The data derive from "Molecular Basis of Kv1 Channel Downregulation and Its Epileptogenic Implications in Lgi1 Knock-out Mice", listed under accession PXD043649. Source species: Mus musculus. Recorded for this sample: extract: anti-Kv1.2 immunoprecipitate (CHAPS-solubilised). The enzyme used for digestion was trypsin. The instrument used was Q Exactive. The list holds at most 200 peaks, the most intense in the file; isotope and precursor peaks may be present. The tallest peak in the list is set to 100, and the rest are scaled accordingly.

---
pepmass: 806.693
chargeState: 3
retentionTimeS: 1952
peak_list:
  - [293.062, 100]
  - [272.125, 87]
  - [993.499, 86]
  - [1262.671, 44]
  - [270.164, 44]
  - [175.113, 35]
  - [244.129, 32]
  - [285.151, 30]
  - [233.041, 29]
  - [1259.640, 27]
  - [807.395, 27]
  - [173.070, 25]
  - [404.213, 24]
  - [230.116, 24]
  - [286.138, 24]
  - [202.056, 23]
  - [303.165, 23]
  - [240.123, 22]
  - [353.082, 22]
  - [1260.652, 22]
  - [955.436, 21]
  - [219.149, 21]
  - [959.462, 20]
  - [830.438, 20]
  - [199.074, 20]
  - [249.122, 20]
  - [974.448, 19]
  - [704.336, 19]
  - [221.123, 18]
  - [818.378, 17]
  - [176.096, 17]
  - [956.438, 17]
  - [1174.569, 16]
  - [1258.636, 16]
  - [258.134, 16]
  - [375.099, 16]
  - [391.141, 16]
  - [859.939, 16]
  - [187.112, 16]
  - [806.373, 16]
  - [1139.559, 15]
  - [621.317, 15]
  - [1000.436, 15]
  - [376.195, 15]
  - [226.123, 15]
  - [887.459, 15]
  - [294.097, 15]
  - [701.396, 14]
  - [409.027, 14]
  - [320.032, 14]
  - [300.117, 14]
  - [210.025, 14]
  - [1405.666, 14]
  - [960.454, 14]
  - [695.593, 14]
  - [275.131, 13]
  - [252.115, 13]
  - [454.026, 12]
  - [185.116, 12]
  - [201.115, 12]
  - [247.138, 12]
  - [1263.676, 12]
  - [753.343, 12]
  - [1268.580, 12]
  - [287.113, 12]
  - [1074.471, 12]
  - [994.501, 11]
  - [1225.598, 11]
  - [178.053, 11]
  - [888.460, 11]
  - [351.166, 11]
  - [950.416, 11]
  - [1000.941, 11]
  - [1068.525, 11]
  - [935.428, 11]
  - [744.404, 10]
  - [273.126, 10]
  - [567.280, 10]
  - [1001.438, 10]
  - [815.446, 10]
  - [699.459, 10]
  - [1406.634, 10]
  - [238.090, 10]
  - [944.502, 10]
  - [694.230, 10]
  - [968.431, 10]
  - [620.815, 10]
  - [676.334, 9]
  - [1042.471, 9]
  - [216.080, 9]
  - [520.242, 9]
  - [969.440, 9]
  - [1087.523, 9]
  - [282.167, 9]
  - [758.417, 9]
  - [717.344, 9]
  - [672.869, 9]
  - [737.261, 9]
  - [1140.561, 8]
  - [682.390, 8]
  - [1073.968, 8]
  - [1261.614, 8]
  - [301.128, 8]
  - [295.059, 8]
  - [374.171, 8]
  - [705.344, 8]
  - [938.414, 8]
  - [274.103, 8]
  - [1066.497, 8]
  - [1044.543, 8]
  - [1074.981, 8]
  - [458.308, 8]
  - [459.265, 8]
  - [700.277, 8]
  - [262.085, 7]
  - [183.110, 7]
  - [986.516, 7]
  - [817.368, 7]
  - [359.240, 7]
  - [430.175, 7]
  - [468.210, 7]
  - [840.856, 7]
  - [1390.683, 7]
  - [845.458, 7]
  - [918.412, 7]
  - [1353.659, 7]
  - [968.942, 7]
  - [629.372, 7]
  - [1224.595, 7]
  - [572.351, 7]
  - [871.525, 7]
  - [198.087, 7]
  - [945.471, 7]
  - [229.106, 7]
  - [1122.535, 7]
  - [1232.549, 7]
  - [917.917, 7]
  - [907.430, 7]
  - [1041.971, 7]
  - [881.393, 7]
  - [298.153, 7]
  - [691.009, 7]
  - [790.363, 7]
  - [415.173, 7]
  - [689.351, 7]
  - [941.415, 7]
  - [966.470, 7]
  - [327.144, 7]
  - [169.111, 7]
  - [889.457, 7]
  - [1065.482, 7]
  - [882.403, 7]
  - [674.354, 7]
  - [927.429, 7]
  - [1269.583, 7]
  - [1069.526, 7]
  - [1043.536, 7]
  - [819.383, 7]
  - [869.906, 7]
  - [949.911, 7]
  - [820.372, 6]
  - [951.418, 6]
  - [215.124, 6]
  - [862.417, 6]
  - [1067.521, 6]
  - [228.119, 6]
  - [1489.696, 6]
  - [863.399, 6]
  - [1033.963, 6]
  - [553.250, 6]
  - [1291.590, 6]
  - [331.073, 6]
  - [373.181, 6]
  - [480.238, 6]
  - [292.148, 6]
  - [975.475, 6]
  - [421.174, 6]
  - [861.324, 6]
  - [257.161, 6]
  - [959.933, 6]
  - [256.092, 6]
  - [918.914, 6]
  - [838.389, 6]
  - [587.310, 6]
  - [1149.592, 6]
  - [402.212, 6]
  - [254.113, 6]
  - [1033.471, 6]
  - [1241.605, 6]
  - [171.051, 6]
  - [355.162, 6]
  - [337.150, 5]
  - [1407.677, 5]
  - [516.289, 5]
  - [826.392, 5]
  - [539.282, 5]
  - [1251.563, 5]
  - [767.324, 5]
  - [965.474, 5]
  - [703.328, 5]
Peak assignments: 303.165 y2 | 404.213 y3 | 567.280 y4 | 704.336 y5 | 818.378 y6 | 955.436 y7 | 1068.525 y8 | 1139.559 y9 | 1268.580 y10 | 1405.666 y11 | 703.328 y11++ | 826.392 y13++ | 869.906 y14++ | 949.911 y15++ | 1000.436 y16++ | 1073.968 y17++ | 272.125 b3 | 520.242 b5 | 286.138 y2-NH3 | 938.414 y7-NH3 | 1122.535 y9-NH3 | 1251.563 y10-NH3 | 817.368 y13-H2O++ | 917.917 y15-CH4SO++ | 941.415 y15-NH3++ | 1041.971 y17-CH4SO++ | 1065.482 y17-NH3++ | 254.113 b3-H2O | 244.129 a3 | 415.173 internal-NHY | 273.126 b3 M+1 | 705.344 y5 M+1 | 819.383 y6 M+1 | 918.412 y15-CH4SO++ M+1 | 918.914 y15-CH4SO++ M+2 | 950.416 y15++ M+1 | 956.438 y7 M+1 | 1000.941 y16++ M+1 | 1001.438 y16++ M+2 | 1042.471 y17-CH4SO++ M+1 | 1069.526 y8 M+1 | 1074.471 y17++ M+1 | 1074.981 y17++ M+2 | 1140.561 y9 M+1 | 1269.583 y10 M+1
Best match: GDVFTC[Carbamidomethyl]SVM[Oxidation]HEALHNHYTQK[Formyl]
Estimated probability: 0.20
Also possible: GDVFTC[Carbamidomethyl]SVM[Oxidation]HEALHNHYT[Formyl]QK (0.10)
The site of the modification is ambiguous.
Neutral mass: 2417.057 Da